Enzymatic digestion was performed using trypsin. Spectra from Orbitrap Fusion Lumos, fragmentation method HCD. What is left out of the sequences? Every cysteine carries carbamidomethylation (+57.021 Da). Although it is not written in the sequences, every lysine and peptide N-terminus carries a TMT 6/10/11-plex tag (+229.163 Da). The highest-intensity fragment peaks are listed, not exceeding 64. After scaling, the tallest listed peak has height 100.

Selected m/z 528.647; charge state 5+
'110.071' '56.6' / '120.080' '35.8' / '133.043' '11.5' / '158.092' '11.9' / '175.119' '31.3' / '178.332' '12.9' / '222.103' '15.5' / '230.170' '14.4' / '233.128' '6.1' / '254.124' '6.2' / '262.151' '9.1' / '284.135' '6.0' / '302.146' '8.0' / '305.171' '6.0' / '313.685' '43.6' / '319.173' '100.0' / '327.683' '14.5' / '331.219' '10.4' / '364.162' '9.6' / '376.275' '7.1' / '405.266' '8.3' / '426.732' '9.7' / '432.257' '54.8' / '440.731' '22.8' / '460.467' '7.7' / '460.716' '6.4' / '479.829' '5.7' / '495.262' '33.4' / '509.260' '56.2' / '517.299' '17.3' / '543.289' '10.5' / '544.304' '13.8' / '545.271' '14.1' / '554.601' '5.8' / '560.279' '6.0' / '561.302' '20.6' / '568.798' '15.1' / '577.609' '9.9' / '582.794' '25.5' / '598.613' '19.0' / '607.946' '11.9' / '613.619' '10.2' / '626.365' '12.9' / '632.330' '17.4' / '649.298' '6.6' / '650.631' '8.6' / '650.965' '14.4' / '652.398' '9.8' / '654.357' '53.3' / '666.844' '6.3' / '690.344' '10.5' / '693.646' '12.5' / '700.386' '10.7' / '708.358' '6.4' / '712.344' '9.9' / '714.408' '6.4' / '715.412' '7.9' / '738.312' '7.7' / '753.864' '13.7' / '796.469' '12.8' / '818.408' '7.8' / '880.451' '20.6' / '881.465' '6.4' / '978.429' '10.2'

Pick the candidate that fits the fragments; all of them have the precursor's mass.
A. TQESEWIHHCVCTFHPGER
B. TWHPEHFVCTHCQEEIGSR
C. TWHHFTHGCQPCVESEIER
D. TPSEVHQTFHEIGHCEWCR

Option B. b and y ions that find a matching peak: 2 for A, 22 for B, 5 for C and 3 for D.

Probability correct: 99%
Assigned peaks: 175.119 [y1+], 262.151 [y2+], 319.173 [y3+], 432.257 [y4+], 561.302 [y5+], 690.344 [y6+], 818.408 [y7+], 978.429 [y8+], 331.219 [b1+], 517.299 [b2+], 654.357 [b3+], 327.683 [b3++], 880.451 [b5+], 440.731 [b5++], 509.260 [b6++], 582.794 [b7++], 632.330 [b8++], 712.344 [b9++], 554.601 [b11+++], 607.946 [b12+++], 650.631 [b13+++], 693.646 [b14+++], 158.092 [y1-NH3+], 302.146 [y3-NH3+], 543.289 [y5-H2O+], 753.864 [b10-H2O++], 626.365 [a3+], 364.162 [internal-HPE], 110.071 [imm. H], 120.080 [imm. F], 133.043 [imm. C(cam)], 230.170 [whole tag], 650.965 [b13+++ iso1]